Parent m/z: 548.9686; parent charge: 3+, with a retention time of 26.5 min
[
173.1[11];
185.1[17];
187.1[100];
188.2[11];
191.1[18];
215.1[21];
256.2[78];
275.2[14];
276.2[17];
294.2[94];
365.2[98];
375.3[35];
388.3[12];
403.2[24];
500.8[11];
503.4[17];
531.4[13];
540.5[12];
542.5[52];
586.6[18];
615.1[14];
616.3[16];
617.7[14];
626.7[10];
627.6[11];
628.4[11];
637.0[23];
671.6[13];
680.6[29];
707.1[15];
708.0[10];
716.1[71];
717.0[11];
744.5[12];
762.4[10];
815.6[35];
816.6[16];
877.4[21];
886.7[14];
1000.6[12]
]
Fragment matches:
m/z 187.1: a2
m/z 215.1: b2
m/z 275.2: y2
m/z 388.3: y3
m/z 500.8: y9++
m/z 503.4: y4
m/z 531.4: b6
m/z 586.6: y11++
m/z 616.3: y5
m/z 637.0: y12++
m/z 680.6: y13++
m/z 707.1: y14-H2O++
m/z 716.1: y14++
m/z 744.5: y6
m/z 815.6: y7
m/z 816.6: y7 M+1
m/z 886.7: y8
m/z 1000.6: y9
Match: TIASTGNNAAQLDIKK, almost certain, 99%
Calculated mass: 1643.8842 Da | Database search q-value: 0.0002

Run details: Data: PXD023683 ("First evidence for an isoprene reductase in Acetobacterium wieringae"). The sample: organism: enrichment culture (Acetobacterium wieringae and Comamonas sp.); material: cells; medium: H2/bicarbonate minimal medium; treatment: no isoprene; time: 10 days. The digest was prepared with trypsin. The mass spectrometer used was Orbitrap Fusion Lumos, with HCD as the fragmentation method. The fragment scans are low resolution (about ±0.5 m/z).